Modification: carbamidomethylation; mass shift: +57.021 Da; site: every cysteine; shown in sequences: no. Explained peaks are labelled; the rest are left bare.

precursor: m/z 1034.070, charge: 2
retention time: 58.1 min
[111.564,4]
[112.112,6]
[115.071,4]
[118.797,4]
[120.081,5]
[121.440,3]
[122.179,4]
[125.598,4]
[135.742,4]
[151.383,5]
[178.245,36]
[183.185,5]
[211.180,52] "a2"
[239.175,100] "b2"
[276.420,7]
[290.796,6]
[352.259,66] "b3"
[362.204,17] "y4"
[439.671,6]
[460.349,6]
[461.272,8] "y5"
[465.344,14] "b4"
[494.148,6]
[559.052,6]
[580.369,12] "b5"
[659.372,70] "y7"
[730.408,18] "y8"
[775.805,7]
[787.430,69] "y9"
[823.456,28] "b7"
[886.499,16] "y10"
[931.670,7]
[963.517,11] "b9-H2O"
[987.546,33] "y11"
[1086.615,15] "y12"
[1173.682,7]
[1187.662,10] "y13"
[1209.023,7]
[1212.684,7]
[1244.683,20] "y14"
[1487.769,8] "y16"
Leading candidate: (+26.02)-VLLLDNEGTVTVGAPTVSGAK, probability 0.90
Monoisotopic mass: 2066.1259 Da
Matched intensity: 79%
Bond coverage: 14 of 20
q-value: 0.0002
Protein match: Large ribosomal subunit protein bL21 (rplU, A0A0T7ANU1)
Residues: 53-73
Neutral mass: 2066.125 Da
Order not shown by the fragments: V1-L2, N6-E7, P15-T16, S18-K21

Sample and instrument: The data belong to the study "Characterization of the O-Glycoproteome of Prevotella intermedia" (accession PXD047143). Taxon: Prevotella intermedia ATCC 25611 = DSM 20706. Recorded for this sample: strain: ATCC 25611. The peptides result from digestion with trypsin. The data come from Orbitrap Fusion Lumos.